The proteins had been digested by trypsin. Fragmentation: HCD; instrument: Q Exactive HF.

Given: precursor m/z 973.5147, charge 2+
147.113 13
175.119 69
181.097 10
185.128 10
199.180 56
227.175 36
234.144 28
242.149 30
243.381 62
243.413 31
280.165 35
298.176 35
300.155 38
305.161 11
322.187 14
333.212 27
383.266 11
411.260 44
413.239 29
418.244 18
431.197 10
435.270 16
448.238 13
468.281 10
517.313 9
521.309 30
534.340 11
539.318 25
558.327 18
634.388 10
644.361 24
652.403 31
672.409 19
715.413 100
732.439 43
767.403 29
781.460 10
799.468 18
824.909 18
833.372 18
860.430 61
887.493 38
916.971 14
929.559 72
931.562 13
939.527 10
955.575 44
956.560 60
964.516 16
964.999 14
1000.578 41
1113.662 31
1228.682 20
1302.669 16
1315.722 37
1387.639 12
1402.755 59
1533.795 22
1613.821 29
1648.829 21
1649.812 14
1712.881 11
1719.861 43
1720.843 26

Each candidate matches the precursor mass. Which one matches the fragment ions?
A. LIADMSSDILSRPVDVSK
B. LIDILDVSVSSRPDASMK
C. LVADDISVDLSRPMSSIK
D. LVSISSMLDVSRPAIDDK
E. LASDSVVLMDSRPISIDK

The answer is A, LIADMSSDILSRPVDVSK. For the b and y ions, the match counts are 24 for A, 5 for B, 2 for C, 2 for D and 3 for E.

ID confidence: 99%
Assigned peaks:
y_1: 147.113
y_2: 234.144
y_3: 333.212
y_4: 448.238
y_6: 644.361
y_8: 887.493
y_9: 1000.578
y_10: 1113.662
y_11: 1228.682
y_12: 1315.722
y_13: 1402.755
y_14: 1533.795
y_14 2+: 767.403
y_15: 1648.829
y_15 2+: 824.909
y_16: 1719.861
y_16 2+: 860.430
y_17 2+: 916.971
b_2: 227.175
b_4: 413.239
b_8: 833.372
b_12: 1302.669
b_15: 1613.821
b_16: 1712.881
a_2: 199.180
prec-H2O 2+: 964.516
prec-NH3 2+: 964.999
internal IA: 185.128
internal IAD: 300.155
internal IADM: 431.197